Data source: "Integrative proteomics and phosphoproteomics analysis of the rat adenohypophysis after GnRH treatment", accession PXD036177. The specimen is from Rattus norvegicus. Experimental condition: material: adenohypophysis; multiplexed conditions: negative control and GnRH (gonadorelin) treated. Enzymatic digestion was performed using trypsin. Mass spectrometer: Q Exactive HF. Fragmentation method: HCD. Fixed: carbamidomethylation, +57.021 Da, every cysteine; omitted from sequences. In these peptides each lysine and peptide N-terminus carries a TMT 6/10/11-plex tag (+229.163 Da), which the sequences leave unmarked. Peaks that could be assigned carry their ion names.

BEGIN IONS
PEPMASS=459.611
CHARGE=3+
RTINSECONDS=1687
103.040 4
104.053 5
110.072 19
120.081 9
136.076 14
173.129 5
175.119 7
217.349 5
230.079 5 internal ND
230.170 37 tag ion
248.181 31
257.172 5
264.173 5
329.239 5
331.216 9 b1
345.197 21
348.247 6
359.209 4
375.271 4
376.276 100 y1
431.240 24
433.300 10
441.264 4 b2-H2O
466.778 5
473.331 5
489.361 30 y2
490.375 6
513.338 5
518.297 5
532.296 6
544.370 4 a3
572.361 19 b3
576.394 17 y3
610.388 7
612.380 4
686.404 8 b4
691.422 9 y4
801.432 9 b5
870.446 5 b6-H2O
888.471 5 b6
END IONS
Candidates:
1. TQLNDSLK (99%)
Molecular formula: C54[13C]8H107N13[15N]2O19; Monoisotopic mass: 1375.8077 Da; Intensity explained: 54%; Bonds covered: 6 of 7; Observed mass: 1375.811 Da; Residues whose order the peaks leave open: Q2-L3